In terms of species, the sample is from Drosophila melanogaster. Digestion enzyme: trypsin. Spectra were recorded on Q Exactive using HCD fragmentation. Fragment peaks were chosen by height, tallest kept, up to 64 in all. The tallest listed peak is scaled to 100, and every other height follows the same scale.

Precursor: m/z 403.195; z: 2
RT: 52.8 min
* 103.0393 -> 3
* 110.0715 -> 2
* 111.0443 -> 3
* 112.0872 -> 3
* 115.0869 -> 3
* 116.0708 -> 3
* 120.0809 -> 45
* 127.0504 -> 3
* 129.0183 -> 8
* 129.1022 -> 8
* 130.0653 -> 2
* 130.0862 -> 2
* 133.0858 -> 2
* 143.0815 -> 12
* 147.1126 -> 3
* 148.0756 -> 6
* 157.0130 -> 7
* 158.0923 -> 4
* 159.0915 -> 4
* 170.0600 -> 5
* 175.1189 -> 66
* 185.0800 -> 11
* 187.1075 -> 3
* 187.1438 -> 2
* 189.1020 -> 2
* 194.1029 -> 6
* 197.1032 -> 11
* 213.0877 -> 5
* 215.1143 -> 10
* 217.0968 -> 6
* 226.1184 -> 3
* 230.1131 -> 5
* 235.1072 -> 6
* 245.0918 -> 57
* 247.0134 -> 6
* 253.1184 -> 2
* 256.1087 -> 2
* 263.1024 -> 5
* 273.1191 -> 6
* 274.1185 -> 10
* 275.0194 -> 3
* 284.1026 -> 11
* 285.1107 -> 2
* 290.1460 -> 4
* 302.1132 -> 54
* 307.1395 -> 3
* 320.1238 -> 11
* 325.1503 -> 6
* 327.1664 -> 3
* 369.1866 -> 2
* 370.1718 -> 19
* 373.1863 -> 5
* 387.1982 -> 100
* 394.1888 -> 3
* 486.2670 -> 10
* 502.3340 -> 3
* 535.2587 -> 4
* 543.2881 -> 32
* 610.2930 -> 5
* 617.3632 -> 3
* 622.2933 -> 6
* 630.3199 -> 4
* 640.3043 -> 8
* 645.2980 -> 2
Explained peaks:
y1+ 175.1189
y2+ 290.1460
y3+ 387.1982
y4+ 486.2670
y5+ 543.2881
y6+ 630.3199
b2+ 263.1024
b3+ 320.1238
y1-NH3+ 158.0923
y2-NH3+ 273.1191
y3-H2O+ 369.1866
y3-NH3+ 370.1718
b2-H2O+ 245.0918
b3-H2O+ 302.1132
a1+ 148.0756
a2+ 235.1072
parent-H2O++ 394.1888
int. PD 213.0877
R-NH3 immonium 112.0872
F immonium 120.0809
Ranked matches:
- [+27.9949]-FSGVPDR: 90%
PTMs: formylation on the N-terminus
Bond coverage: 6 of 6
Neutral mass: 804.375 Da
Residues whose order the peaks leave open: none